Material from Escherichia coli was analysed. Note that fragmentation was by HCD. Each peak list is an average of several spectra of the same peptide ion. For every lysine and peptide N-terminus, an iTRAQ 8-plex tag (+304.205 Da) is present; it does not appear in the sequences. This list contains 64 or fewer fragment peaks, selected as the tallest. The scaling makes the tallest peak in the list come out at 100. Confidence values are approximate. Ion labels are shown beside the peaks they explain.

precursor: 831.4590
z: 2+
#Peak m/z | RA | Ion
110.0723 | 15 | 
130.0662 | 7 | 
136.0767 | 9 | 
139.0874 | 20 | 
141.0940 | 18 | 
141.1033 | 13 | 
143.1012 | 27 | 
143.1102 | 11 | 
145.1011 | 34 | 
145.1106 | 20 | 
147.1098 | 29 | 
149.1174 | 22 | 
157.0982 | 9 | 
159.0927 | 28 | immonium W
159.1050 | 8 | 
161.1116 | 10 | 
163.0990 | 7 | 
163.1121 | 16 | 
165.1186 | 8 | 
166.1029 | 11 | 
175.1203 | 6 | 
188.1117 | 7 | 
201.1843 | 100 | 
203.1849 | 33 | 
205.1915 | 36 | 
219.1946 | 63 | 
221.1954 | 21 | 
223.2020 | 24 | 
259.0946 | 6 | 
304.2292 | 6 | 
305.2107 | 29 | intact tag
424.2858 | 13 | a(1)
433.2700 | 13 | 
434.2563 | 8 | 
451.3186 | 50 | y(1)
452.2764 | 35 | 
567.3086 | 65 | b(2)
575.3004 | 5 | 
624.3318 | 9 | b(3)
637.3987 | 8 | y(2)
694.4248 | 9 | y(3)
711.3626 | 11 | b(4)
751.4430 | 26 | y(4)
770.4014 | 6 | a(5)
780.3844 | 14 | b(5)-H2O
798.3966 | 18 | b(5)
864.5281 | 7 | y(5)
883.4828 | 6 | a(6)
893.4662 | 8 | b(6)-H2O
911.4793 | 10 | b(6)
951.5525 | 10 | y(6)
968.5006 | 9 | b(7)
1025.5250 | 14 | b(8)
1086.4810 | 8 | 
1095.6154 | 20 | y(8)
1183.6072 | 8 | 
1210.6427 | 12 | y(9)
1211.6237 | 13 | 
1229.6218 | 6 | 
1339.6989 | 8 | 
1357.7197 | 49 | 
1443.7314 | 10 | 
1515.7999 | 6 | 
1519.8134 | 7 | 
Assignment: FDGSSIGGWK
How sure: near certain
Explained intensity: 33%
Backbone bonds with an ion: 9 of 9
Taxon: Escherichia coli